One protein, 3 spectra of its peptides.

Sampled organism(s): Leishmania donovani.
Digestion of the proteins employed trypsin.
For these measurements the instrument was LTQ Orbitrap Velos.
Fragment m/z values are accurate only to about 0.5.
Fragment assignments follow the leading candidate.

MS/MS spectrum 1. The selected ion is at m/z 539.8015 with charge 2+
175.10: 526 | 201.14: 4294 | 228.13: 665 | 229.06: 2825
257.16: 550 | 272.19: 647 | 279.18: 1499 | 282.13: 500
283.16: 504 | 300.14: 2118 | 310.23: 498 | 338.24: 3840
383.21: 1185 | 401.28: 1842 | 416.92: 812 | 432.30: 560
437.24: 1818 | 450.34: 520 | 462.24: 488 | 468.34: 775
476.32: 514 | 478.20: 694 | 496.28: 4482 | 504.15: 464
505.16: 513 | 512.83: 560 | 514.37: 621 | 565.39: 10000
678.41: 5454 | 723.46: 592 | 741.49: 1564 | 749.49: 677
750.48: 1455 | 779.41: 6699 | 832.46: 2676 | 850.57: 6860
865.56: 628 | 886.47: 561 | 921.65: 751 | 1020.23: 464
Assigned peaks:
175.10  y1 +R
338.24  y2 +Y
437.24  y3 +V
565.39  y4 +Q
678.41  y5 +I
779.41  y6 +T
850.57  y7 +A
229.06  b2 +DL
300.14  b3 +A
401.28  b4 +T
514.37  b5 +I
741.49  b7 +QV
832.46  y7-18
416.92  y7-18(2+)
282.13  b3-18
383.21  b4-18
496.28  b5-18
723.46  b7-18
886.47  b8-18
201.14  a2
272.19  a3
Peptide: DLATIQVYR
P(correct): 99%

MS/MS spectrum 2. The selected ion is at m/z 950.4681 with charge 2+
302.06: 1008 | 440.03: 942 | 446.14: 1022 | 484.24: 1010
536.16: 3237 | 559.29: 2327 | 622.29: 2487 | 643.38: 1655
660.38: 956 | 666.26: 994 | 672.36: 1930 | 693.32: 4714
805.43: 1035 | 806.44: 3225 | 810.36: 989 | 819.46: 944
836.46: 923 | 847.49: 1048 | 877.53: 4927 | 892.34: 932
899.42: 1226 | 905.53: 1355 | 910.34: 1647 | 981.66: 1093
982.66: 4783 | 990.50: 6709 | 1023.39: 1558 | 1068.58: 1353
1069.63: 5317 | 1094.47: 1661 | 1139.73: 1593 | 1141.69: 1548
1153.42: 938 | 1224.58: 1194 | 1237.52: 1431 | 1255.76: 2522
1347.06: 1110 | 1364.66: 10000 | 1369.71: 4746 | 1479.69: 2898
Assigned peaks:
622.29  y6
693.32  y7 +A
806.44  y8 +L
877.53  y9 +A
990.50  y10 +L
1364.66  y13 +PNY
1479.69  y14 +D
536.16  b4
910.34  b7 +PNY
1023.39  b8 +L
1094.47  b9 +A
892.34  b7-18
Peptide: FSWDPNYLALATASTDK
P(correct): 99%

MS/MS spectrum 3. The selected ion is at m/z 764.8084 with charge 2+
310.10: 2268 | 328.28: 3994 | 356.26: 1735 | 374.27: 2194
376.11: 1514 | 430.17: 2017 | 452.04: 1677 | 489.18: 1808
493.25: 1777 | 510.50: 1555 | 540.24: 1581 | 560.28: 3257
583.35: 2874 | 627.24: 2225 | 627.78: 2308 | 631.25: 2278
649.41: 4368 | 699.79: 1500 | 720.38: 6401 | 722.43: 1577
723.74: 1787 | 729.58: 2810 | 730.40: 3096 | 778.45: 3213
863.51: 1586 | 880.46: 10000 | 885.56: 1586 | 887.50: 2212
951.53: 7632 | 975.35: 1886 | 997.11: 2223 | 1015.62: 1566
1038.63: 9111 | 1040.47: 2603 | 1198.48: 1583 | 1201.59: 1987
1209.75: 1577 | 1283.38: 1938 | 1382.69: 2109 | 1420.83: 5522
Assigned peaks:
374.27  y3 +QVK
720.38  y5 +C(cam)W
880.46  y6 +C(cam)
951.53  y7 +A
1038.63  y8 +S
1198.48  y9 +C(cam)
649.41  b6
1283.38  b10
1382.69  b11 +V
356.26  y3-18
863.51  y6-17
631.25  b6-18
560.28  y4 or b5-18
Peptide: DTNC(cam)SAC(cam)C(cam)WQVK
P(correct): 99%

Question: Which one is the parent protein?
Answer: Eukaryotic translation initiation factor 3 subunit I (CGC20_27965, A0A3S7XBB2).

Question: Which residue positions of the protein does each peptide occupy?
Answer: DTNCSACCWQVK (37-48), FSWDPNYLALATASTDK (221-237), DLATIQVYR (246-254).

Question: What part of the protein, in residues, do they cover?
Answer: Sequence coverage is 11% (38 of 356 residues).